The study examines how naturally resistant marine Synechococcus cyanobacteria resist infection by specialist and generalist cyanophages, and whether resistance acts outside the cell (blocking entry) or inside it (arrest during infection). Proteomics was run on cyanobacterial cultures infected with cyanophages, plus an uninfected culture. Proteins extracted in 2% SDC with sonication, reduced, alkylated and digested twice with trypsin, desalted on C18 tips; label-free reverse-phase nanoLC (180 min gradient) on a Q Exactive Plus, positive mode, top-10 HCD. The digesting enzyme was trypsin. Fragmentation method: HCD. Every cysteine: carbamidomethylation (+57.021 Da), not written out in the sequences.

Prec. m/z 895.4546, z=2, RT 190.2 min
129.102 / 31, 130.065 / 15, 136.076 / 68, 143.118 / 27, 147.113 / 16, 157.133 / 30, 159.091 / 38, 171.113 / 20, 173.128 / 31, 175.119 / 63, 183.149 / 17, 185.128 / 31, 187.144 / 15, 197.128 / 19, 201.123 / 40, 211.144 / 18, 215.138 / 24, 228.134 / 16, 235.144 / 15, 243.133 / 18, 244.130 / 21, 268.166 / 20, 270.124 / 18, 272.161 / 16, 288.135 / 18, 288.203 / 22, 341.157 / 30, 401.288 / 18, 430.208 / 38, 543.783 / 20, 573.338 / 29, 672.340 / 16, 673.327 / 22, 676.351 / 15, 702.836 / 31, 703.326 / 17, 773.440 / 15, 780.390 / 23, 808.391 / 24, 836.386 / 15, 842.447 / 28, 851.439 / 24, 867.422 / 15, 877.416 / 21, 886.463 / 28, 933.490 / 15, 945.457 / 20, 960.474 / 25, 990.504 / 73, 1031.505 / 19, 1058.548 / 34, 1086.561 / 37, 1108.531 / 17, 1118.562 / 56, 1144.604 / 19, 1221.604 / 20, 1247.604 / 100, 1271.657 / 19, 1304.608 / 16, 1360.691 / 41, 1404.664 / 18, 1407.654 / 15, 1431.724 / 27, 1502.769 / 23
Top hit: WTAAIEQGCSIGDLLR
Chance of being right: 90%
Could also be: none
Modifications: only the fixed ones; Formula: C77H124N22O25S; Calculated monoisotopic mass: 1788.8829 Da; Precursor error: +6.6 ppm; Bonds covered: 11 of 15; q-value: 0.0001; Stretches of unproven order: W1-T2, C9-I11, G12-D13
Fragment matches: 159.091 [imm. W]; 175.119 [y1+]; 244.130 [TAA internal]; 270.124 [b2-H2O+]; 288.135 [b2+]; 288.203 [y2+]; 341.157 [b3-H2O+]; 401.288 [y3+]; 430.208 [b4+]; 573.338 [y5+]; 672.340 [b6+]; 933.490 [y8+]; 990.504 [y9+]; 1118.562 [y10+]; 1247.604 [y11+]; 1360.691 [y12+]; 1431.724 [y13+]; 1502.769 [y14+]